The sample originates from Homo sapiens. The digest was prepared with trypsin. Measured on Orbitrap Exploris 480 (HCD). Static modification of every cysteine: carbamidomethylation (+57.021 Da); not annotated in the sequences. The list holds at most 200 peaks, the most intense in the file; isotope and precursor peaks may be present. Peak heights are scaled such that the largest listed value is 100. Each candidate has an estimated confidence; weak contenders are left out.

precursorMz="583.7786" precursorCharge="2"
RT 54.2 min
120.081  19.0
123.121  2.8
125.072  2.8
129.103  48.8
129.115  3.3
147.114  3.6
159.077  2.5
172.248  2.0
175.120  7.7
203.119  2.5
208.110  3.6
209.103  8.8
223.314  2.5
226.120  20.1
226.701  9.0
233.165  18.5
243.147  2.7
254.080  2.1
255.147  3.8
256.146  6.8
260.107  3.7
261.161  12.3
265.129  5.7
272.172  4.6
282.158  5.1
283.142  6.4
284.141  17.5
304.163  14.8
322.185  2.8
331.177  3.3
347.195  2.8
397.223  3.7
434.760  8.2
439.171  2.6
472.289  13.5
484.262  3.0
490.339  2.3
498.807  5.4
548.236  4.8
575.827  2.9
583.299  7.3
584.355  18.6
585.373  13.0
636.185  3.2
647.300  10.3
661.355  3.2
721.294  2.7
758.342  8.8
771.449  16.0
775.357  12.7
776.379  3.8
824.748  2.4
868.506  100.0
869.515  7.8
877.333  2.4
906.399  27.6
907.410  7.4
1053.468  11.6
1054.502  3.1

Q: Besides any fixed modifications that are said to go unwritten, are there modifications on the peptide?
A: No, none to report.

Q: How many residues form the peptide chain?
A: Its length is 9 residues.

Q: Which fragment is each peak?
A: y_1 = 175.120, y_2 = 304.163, y_4 = 548.236, y_5 = 647.300, y_6 = 775.357, y_7 = 906.399, y_8 = 1053.468, b_2 = 261.161, y_6-NH3 = 758.342, b_2-H2O = 243.147, a_2 = 233.165, immonium F = 120.081, immonium R = 129.115, y_7 iso1 = 907.410

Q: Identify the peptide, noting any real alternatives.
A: {"IFMQVEDER": 0.99}

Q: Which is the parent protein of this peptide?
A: Myosin-10 (MYH10, P35580), residues 1854 to 1862.

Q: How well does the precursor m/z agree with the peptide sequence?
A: The error is -1.0 ppm relative to the theoretical m/z of 583.7792.

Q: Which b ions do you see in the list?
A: b2.